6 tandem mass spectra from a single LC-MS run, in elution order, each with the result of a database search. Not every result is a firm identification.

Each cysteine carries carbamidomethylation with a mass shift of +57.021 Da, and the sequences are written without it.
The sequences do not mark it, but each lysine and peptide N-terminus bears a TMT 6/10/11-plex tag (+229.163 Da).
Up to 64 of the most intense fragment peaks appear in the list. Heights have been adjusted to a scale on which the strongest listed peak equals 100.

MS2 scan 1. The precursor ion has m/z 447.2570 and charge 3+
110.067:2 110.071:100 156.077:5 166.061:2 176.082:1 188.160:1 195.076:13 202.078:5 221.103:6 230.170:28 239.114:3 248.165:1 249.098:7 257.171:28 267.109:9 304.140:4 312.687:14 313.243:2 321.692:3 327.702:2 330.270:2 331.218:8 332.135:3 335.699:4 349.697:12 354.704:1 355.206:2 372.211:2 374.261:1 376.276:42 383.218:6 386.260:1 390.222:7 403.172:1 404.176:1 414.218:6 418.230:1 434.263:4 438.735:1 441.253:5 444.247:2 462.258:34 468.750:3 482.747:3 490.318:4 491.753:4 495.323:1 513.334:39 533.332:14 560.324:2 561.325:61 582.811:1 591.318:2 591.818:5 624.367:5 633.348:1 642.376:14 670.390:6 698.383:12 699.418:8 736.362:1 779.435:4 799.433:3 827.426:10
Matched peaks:
mz,ion
110.07,Imm-H
230.17,cleaved tag
239.11,int. HE-CO
249.10,int. HE-H2O
257.17,y2(2+)
267.11,int. HE
312.69,y3-H2O(2+)
321.69,y3(2+)
331.22,b1
349.70,b4(2+)
376.28,y1
390.22,y4(2+)
414.22,b5(2+)
434.26,a2
441.25,prec-H2O(3+)
444.25,b2-H2O
462.26,b2
482.75,b6(2+)
495.32,y2-H2O
513.33,y2
533.33,a3
561.33,b3
624.37,y3-H2O
642.38,y3
670.39,a4
698.38,b4
779.44,y4
799.43,a5
827.43,b5
Interpretation: TMVHEHK
Conf.: 99%
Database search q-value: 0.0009
Measured neutral mass: 1338.749 Da

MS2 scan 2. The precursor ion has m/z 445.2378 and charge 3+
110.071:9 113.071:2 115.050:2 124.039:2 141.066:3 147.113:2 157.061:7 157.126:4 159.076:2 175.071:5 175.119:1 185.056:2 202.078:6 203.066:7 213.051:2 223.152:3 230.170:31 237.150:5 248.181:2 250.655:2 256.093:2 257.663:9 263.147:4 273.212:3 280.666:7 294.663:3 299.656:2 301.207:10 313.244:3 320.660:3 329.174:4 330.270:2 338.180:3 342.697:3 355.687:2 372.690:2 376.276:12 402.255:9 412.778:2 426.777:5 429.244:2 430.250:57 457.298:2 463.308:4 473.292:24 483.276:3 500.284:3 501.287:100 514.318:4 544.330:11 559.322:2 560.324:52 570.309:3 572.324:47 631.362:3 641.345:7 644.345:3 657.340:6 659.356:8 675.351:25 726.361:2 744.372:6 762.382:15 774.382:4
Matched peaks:
mz,ion
141.07,int. AS-H2O
157.06,int. D(-h2o)S-CO
159.08,int. AS
175.07,int. SD-CO
185.06,int. D(-h2o)S
203.07,int. SD
213.05,int. DD(-h2o)
223.15,y2-H2O(2+)
230.17,cleaved tag
273.21,a1
280.67,y3(2+)
301.21,b1
329.17,y4-H2O(2+)
338.18,y4(2+)
372.69,y5-H2O(2+)
376.28,y1
402.26,a2
430.25,b2
463.31,y2
473.29,a3
483.28,b3-H2O
501.29,b3
544.33,a4
560.32,y3
572.32,b4
631.36,a5
641.35,b5-H2O
657.34,y4-H2O
659.36,b5
675.35,y4
744.37,y5-H2O
762.38,y5
774.38,b6
Interpretation: AEAASDD(-h2o)SK
Conf.: 75%
Not ruled out: AEAASDDS(-h2o)K (confidence 15%)
The site of the modification is ambiguous.
Measured neutral mass: 1332.692 Da

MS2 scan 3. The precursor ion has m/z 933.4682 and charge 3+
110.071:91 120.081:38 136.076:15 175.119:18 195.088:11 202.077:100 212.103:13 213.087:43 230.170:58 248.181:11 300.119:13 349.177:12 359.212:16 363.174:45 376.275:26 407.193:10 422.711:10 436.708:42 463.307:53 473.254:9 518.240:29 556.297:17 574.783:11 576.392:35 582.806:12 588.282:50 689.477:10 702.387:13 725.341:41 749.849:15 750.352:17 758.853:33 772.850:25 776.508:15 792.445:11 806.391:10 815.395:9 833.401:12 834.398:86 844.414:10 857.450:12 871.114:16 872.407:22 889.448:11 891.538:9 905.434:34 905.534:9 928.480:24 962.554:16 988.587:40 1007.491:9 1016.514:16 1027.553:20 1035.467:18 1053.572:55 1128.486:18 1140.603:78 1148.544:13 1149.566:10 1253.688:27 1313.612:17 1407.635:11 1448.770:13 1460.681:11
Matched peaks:
mz,ion
110.07,Imm-H
120.08,Imm-F
136.08,Imm-Y
175.12,y1
195.09,int. GH
230.17,cleaved tag
363.17,b4(2+)
436.71,b5(2+)
473.25,b2
518.24,b6(2+)
574.78,b7(2+)
588.28,b3
725.34,b4
772.85,b11(2+)
844.41,a5
857.45,y7
872.41,b5
1035.47,b6
1053.57,y9
1140.60,y10
1253.69,y11
1407.64,b10
Interpretation: NEDHFYLSN(deam)GHISPVFYSTLAR with an M+1 precursor
Conf.: 90%
Measured neutral mass: 2797.383 Da (M+1 peak)

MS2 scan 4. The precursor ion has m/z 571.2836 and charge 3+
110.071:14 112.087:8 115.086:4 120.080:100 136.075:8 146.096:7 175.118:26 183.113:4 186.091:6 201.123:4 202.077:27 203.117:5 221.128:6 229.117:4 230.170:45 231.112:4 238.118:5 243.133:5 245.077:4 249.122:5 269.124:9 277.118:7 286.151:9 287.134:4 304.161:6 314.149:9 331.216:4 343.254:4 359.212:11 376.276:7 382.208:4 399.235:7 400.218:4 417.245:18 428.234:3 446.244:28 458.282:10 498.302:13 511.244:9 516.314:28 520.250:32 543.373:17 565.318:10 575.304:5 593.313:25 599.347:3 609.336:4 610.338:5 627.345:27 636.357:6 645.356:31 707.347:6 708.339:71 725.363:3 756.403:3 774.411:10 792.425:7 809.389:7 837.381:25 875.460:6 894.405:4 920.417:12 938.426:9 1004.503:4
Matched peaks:
mz,ion
112.09,Imm-R-NH3
120.08,Imm-F
175.12,y1
221.13,int. TF-CO
230.17,cleaved tag
231.11,int. TF-H2O
243.13,int. LE
245.08,int. DE
249.12,int. TF
286.15,y2-H2O
287.13,y2-NH3
304.16,y2
331.22,a1
359.21,b1
399.24,y3-H2O
400.22,y3-NH3
417.25,y3
428.23,b2-H2O
446.24,b2
498.30,y4-H2O
516.31,y4
565.32,a3
575.30,b3-H2O
593.31,b3
609.34,y5-H2O
627.35,y5
708.34,b4
756.40,y6-H2O
774.41,y6
809.39,a5
837.38,b5
875.46,y7
920.42,b6-H2O
938.43,b6
1004.50,y8
Interpretation: ESFDETFE(-h2o)VLER
Conf.: 60%
Not ruled out: ESFDET(-h2o)FEVLER (confidence 15%)
The site of the modification is ambiguous.
Measured neutral mass: 1710.829 Da

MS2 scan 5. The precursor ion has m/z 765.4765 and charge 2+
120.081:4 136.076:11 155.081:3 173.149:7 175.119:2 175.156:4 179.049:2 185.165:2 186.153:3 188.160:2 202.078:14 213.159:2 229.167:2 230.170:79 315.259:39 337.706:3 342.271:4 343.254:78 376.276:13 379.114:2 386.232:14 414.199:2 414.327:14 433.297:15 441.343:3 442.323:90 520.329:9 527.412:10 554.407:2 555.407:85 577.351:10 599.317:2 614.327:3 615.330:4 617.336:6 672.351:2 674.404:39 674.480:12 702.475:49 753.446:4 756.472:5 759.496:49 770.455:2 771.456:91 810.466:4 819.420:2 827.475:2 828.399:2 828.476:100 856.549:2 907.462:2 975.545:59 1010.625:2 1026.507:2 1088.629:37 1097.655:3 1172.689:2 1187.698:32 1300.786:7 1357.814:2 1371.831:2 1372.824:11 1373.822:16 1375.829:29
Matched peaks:
mz,ion
120.08,Imm-F
155.08,int. GP
185.17,int. VL-CO
213.16,int. VL
230.17,cleaved tag
315.26,a1
337.71,y5(2+)
343.25,b1
376.28,y1
386.23,y6(2+)
414.33,a2
433.30,y2
442.32,b2
520.33,y3
527.41,a3
555.41,b3
577.35,y4
674.40,y5
674.48,a4
702.48,b4
753.45,y6-H2O
756.47,prec-H2O(2+)
759.50,b5
771.46,y6
810.47,y7-H2O
828.48,y7
856.55,b6
975.55,y8
1010.63,b8
1088.63,y9
1097.66,b9
1187.70,y10
Interpretation: IVLFGPPGSGK
Conf.: 99%
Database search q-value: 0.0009
Measured neutral mass: 1528.938 Da

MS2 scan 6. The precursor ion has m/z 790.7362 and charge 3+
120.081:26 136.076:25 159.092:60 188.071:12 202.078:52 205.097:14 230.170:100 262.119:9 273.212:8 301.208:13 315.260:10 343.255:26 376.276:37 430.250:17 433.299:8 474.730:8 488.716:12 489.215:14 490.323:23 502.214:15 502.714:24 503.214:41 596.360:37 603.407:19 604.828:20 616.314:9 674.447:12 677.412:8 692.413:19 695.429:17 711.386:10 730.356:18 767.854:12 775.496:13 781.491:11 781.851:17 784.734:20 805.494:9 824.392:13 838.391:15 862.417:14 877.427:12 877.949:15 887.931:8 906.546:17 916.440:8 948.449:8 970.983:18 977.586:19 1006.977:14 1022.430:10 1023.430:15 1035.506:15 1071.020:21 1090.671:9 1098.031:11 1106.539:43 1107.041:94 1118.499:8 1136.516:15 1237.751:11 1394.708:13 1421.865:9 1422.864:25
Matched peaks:
mz,ion
120.08,Imm-F
136.08,Imm-Y
230.17,cleaved tag
273.21,a1
301.21,b1
376.28,y1
430.25,b2
596.36,y3
616.31,b4
695.43,y4
730.36,b5
784.73,prec-H2O(3+)
877.43,b6
877.95,y14(2+)
970.98,y16(2+)
1035.51,y17(2+)
1394.71,y11
Interpretation: AEGENFVGESFGSIVGYK + a sodium ion in place of a proton (+21.982 Da) (site open)
Conf.: 90%
Measured neutral mass: 2369.187 Da

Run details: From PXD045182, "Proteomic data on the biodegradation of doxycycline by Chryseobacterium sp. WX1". The sample was taken from Chryseobacterium sp. P567. Conditions of this sample: strain: WX1; material: cells; time: 24 h; medium: doxycycline degradation medium. Enzyme used for proteolysis: trypsin. Data were collected with HCD fragmentation on Orbitrap Exploris 480.